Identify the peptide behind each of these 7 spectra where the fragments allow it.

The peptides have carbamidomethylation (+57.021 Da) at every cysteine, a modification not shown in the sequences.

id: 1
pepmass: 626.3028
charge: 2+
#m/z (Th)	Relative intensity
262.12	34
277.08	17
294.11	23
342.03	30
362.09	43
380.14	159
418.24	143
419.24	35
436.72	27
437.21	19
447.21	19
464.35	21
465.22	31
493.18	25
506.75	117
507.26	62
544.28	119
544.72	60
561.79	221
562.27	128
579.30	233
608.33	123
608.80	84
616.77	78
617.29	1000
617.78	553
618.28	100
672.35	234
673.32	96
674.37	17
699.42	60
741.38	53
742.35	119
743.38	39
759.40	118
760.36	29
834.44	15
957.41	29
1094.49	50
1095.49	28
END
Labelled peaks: {"262.12": "y2+", "362.09": "b3-H2O+", "380.14": "b3+", "418.24": "y3+", "419.24": "y3+ 13C", "436.72": "y7++", "465.22": "a4+", "493.18": "b4+", "561.79": "y9++", "617.29": "parent-H2O++", "741.38": "y6-H2O+", "742.35": "y6-NH3+", "743.38": "y6-NH3+ 13C", "759.40": "y6+", "760.36": "y6+ 13C", "834.44": "b7+"}
Peptide: ESYIPEDRSR
Probability correct: 98%
Could also be: none
Chemical formula: C52H82N16O20
Calculated monoisotopic mass: 1250.5891 Da
Backbone bonds with an ion: 5 of 9
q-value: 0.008
Species: Acidithiobacillus caldus

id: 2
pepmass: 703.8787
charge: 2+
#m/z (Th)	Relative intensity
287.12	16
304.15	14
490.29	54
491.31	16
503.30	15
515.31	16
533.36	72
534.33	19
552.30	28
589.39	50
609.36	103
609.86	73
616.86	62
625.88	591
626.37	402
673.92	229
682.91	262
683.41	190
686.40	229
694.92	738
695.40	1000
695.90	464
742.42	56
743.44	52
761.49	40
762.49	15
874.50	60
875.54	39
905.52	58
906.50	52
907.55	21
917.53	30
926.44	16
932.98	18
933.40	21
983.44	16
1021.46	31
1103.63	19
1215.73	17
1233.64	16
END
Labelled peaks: {"490.29": "b4+", "491.31": "b4+ 13C", "533.36": "y5+", "534.33": "y5+ 13C", "552.30": "y10++", "616.86": "b11++", "694.92": "parent-H2O++", "761.49": "y7+", "762.49": "y7+ 13C", "874.50": "b7+", "875.54": "b7+ 13C", "917.53": "y8+"}
Peptide: FRGERVETTVGR
Probability correct: 90%
Could also be: none
Chemical formula: C59H99N21O19
Calculated monoisotopic mass: 1405.7426 Da
Backbone bonds with an ion: 5 of 11
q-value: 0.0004
Species: Acidithiobacillus caldus

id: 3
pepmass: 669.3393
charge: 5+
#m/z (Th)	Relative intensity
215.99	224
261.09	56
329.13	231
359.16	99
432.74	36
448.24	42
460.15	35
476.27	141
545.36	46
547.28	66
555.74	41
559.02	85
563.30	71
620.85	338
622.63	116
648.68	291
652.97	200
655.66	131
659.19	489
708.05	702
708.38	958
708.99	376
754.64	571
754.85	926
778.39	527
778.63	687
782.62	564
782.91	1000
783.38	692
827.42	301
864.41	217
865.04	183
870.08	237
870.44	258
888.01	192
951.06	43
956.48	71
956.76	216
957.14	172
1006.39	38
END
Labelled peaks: {"215.99": "b2+", "261.09": "y2+", "329.13": "b3+", "359.16": "y3-NH3+ or y6++", "432.74": "b8++", "448.24": "a4+", "476.27": "b4+", "545.36": "b5-H2O+", "547.28": "b10++", "563.30": "b5+", "622.63": "y16+++", "655.66": "y17+++", "708.38": "y19+++", "827.42": "y22+++ or y7-H2O+", "864.41": "b8+", "870.44": "y23+++ or b24-H2O+++", "956.76": "y26+++"}
Peptide: SQIFSTAEDNQSAVTVHVLQGERELARDNK
Probability correct: 90%
Could also be: none
Chemical formula: C140H228N44O51
Calculated monoisotopic mass: 3341.6600 Da
Backbone bonds with an ion: 10 of 29
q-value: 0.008
Species: Acidithiobacillus caldus

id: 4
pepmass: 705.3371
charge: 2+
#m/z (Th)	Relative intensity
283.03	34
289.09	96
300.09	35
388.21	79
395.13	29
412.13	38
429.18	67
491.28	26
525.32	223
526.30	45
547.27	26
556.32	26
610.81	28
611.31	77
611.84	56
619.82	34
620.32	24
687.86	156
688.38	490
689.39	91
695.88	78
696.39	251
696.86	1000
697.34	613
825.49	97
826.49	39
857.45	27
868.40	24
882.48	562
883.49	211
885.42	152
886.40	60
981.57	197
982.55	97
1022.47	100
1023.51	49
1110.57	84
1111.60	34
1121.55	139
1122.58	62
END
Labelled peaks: {"283.03": "b3-NH3+", "289.09": "y3+", "300.09": "b3+", "388.21": "y4+", "412.13": "b4-NH3+", "429.18": "b4+", "491.28": "y9++", "525.32": "y5+", "526.30": "y5+ 13C", "610.81": "y11-H2O++", "619.82": "y11++", "688.38": "y6+", "689.39": "y6+ 13C", "696.39": "parent-H2O++", "825.49": "y7+", "826.49": "y7+ 13C", "857.45": "a8+", "868.40": "b8-NH3+", "882.48": "y8+", "883.49": "y8+ 13C", "885.42": "b8+", "886.40": "b8+ 13C", "981.57": "y9+", "982.55": "y9+ 13C", "1022.47": "b9+", "1023.51": "b9+ 13C", "1110.57": "y10+", "1111.60": "y10+ 13C", "1121.55": "b10+", "1122.58": "b10+ 13C"}
Peptide: NGQEVGHYHVGGR
Probability correct: 99%
Could also be: none
Chemical formula: C59H88N22O19
Calculated monoisotopic mass: 1408.6596 Da
Backbone bonds with an ion: 9 of 12
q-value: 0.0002
Species: Acidithiobacillus caldus

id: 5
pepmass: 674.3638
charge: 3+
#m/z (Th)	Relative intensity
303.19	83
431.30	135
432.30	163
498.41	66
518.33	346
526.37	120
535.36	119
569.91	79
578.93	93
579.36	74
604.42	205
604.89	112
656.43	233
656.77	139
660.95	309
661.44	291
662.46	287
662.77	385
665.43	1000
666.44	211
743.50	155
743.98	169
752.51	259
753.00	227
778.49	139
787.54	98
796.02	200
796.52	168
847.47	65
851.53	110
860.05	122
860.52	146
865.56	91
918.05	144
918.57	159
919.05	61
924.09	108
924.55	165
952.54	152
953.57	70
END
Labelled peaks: {"303.19": "y2+", "431.30": "y3+", "518.33": "y4+", "526.37": "b10-H2O++", "535.36": "b10++", "569.91": "b11-H2O++", "578.93": "b11++", "665.43": "y5+", "666.44": "y5+ 13C", "743.50": "b14-H2O++", "752.51": "b14++", "778.49": "y6+", "796.02": "b15++", "847.47": "y7-H2O+", "860.05": "b16++", "865.56": "y7+", "924.09": "b17++", "952.54": "y8+", "953.57": "y8+ 13C"}
Peptide: ENLRTGLATLSSLFSQQR
Probability correct: 90%
Could also be: none
Chemical formula: C86H145N27O29
Calculated monoisotopic mass: 2020.0702 Da
Backbone bonds with an ion: 8 of 17
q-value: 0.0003
Species: Acidithiobacillus caldus

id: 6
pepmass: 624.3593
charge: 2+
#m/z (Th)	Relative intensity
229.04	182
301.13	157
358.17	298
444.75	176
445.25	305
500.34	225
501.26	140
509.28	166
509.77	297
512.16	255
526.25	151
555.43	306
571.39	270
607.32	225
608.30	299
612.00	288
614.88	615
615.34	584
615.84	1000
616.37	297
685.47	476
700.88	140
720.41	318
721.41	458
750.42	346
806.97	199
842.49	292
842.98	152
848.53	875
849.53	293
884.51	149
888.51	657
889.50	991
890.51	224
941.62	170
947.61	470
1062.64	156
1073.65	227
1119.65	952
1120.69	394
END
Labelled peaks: {"301.13": "b3+", "500.34": "y4+", "571.39": "y5+", "615.84": "parent-H2O++", "685.47": "y6+", "848.53": "y7+", "849.53": "y7+ 13C", "947.61": "y8+", "1062.64": "y9+", "1073.65": "b10+", "1119.65": "y10+", "1120.69": "y10+ 13C"}
Peptide: KGDVYNALIVR
Probability correct: 99%
Could also be: none
Chemical formula: C56H94N16O16
Calculated monoisotopic mass: 1246.7034 Da
Backbone bonds with an ion: 8 of 10
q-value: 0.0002
Species: Acidithiobacillus caldus

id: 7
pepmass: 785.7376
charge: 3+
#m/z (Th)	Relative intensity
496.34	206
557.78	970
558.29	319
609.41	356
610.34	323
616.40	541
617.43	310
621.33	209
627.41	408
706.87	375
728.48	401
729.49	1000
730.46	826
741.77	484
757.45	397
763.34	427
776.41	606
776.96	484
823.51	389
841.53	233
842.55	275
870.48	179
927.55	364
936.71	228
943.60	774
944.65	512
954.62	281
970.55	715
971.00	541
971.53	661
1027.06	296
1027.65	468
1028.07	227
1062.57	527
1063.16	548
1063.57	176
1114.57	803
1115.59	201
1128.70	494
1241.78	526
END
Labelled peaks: {"621.33": "b13++", "706.87": "y13++", "757.45": "y7+", "870.48": "y8+", "943.60": "b10+", "944.65": "b10+ 13C", "1027.06": "y19-H2O++", "1114.57": "y10+", "1115.59": "y10+ 13C", "1128.70": "b12+", "1241.78": "b13+"}
Peptide: GIGGFGLEIVGQLPFLEQGTAHD
Probability correct: 60%
Could also be: another sequence or form 40%

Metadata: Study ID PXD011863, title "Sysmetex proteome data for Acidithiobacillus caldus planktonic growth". The sample was taken from Acidithiobacillus caldus. Part of a biomining project studying planktonic and mineral-attached (biofilm) cells of acidophilic bacteria during chalcopyrite bioleaching, alone or in combinations and inoculation orders. This dataset holds proteomes of planktonic Acidithiobacillus caldus cells. Peptides were produced with trypsin as the protease. The spectra were recorded on LTQ Orbitrap Elite. Low-resolution MS/MS; allow 0.5 m/z on fragment masses.